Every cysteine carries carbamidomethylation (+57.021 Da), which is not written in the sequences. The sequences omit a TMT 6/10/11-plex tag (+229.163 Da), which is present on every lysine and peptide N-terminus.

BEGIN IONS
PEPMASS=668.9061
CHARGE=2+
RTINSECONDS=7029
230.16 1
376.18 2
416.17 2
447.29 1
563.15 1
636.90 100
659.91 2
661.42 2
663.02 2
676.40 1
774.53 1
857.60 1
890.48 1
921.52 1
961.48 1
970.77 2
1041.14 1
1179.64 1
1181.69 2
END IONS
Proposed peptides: {"WM(+15.99)LTLAK": "90%"}
Modified residues: oxidation on M2
Monoisotopic mass: 1335.7990 Da
Error: -1.0 ppm
Matched intensity: 8%
Cleavages seen: 4 of 6
From protein: 2',3'-cyclic-nucleotide 3'-phosphodiesterase (CNP, P09543)
Observed mass: 1335.798 Da
Order not fixed by the main ion series: M2-L3, T4-L5
Explained peaks:
447.29	y2
661.42	y4
416.17	b1
890.48	b5
961.48	b6
659.91	prec-H2O++

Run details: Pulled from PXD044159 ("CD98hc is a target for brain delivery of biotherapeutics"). The sample was taken from Homo sapiens. Cleavage enzyme: trypsin. Instrument: Orbitrap Fusion; fragmentation: CID. MS2 resolution: low (0.5 m/z tolerance).